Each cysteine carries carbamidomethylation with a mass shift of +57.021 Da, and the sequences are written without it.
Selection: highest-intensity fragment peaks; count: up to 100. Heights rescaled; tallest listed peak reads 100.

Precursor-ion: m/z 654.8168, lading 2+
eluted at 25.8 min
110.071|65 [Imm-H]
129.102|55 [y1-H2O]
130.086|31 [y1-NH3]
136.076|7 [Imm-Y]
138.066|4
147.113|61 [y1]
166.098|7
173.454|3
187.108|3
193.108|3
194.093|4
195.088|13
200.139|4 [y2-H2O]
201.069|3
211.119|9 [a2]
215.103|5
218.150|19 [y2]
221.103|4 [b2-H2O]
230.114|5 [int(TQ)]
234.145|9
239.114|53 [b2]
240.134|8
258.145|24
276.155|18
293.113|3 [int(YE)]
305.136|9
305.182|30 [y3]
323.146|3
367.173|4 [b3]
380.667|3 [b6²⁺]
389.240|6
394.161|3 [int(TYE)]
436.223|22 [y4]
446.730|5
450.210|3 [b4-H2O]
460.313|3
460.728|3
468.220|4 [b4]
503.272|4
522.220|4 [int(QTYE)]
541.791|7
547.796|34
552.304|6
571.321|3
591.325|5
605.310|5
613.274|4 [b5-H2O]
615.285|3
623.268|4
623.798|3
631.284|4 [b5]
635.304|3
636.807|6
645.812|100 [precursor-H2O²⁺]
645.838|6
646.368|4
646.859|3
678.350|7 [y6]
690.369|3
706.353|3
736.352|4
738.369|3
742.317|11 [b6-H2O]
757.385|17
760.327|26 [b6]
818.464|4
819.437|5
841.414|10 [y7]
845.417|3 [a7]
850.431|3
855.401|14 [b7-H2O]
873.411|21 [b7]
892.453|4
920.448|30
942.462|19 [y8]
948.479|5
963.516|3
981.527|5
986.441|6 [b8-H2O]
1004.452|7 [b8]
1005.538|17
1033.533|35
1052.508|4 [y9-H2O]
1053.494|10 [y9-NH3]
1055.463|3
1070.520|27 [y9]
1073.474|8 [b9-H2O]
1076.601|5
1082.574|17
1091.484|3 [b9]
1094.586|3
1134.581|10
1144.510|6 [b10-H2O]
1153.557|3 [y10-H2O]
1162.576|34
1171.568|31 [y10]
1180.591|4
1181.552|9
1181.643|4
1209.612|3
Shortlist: {"HTQTYEIMSAK": "99%"}
Molecular formula: C56H89N15O19S
Calculated mass: 1307.6180 Da
Cleavages seen: 10 of 10
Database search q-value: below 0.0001
Observed mass: 1307.619 Da
Residues whose order the peaks leave open: none
Further peaks fit a co-eluting peptide: KVTYKDDILSK, 2+, precursor 655.37. Ions: y2 234.145, y4 460.313, y6 690.369, y7 818.464, b7 850.431, b8 963.516, y8 981.527, b9 1076.601, y9 1082.574, y10 1181.643

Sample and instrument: Organisms in this study: Sulfurospirillum multivorans and Sulfurospirillum cavolei NBRC 109482. Recorded for this sample: material: cells; extract: crude extract, short SDS gel cleanup. Protease used: trypsin. Note that the data were acquired on Orbitrap Fusion with HCD fragmentation.